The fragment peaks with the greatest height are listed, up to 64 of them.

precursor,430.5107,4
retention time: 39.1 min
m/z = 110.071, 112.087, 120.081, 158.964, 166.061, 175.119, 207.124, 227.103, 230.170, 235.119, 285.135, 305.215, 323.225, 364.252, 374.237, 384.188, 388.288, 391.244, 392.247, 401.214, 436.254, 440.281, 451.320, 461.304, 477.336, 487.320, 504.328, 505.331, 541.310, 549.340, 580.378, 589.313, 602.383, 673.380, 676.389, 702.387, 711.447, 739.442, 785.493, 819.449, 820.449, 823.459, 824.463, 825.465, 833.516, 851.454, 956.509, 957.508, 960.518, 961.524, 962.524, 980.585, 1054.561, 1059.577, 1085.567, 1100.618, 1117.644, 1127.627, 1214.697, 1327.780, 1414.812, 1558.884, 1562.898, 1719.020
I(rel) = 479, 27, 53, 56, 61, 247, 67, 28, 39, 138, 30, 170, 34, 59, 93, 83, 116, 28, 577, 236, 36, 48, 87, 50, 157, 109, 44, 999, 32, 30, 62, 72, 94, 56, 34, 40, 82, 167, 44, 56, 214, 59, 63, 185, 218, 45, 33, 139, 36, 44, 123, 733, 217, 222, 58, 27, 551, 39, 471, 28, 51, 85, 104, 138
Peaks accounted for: b2 (505.331), y5 (980.585), b1 (392.247), y6 (1117.644), imm(H) (110.071), y7 (1214.697), y1 (175.119), y3 (401.214), y4 (833.516), whole tag (305.215), b4 (739.442), a2 (477.336), internal PH (235.119), p (1719.020), b2-H2O (487.320), b3 (602.383), y3-NH3 (384.188), a4 (711.447), internal PH-CO (207.124), internal FK[+304.2071] (580.378), a1 (364.252), imm(F) (120.081), internal HF (285.135), internal PE (227.103), y8 (1327.780), imm(R-NH3) (112.087), y6-NH3 (1100.618)
Ranked matches: {"[+304.2071]-SLPHFK[+304.2071]PER": "almost certain, 99%"}
Theoretical neutral mass: 1718.0125 Da
Precursor error: +0.7 ppm
Share of listed intensity explained: 69%
Bond coverage: 7 of 8
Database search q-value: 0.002
Precursor neutral mass: 1718.014 Da
Peptide ends: one end was not made by the enzyme
Order not shown by the fragments: P7-E8

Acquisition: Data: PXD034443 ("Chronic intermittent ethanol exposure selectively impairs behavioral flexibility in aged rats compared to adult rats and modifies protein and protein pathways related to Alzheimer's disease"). Taxon: Rattus norvegicus. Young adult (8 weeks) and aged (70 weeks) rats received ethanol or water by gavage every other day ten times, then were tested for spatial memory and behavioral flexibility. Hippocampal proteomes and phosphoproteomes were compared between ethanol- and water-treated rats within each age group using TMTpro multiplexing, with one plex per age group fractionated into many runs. The sample: material: hippocampus; time: young adult (8 weeks old at start); tmt mix: ethanol gavage and water gavage rats; fraction: 14. Protease used: trypsin. Note that the instrument was Q Exactive HF.